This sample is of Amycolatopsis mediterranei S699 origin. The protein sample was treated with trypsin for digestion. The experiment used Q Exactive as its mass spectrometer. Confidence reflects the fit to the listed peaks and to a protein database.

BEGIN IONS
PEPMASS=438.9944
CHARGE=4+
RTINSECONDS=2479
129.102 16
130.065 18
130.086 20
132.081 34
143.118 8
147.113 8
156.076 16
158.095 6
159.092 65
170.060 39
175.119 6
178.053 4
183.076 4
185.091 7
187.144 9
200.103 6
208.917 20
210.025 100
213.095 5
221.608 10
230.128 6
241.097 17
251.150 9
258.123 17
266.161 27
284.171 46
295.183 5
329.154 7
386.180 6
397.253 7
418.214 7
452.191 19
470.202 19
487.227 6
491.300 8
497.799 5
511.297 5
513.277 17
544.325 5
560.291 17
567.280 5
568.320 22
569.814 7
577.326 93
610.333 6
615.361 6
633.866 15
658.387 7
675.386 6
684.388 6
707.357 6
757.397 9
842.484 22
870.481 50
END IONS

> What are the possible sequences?
WAQTLGDRPIAFIHK, 99%

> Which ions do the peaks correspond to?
{"129.102": "y1-H2O", "130.086": "y1-NH3", "147.113": "y1", "159.092": "W immonium", "200.103": "int AQ", "230.128": "a2", "251.150": "int IH", "258.123": "b2", "266.161": "y2-H2O", "284.171": "y2", "329.154": "int GDR", "386.180": "b3", "397.253": "y3", "470.202": "b4-NH3", "487.227": "b4", "491.300": "y8^2", "544.325": "y4", "568.320": "y10-H2O^2", "577.326": "y10^2", "615.361": "y5", "633.866": "y11^2", "675.386": "y12-H2O^2", "684.388": "y12^2"}

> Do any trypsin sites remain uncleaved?
It has none.

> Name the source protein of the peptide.
Ribose-phosphate pyrophosphokinase (prs, A0A9R0P699), residues 188 to 202.

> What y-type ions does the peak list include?
y1, y2, y3, y4, y5, y8, y10, y11 and y12.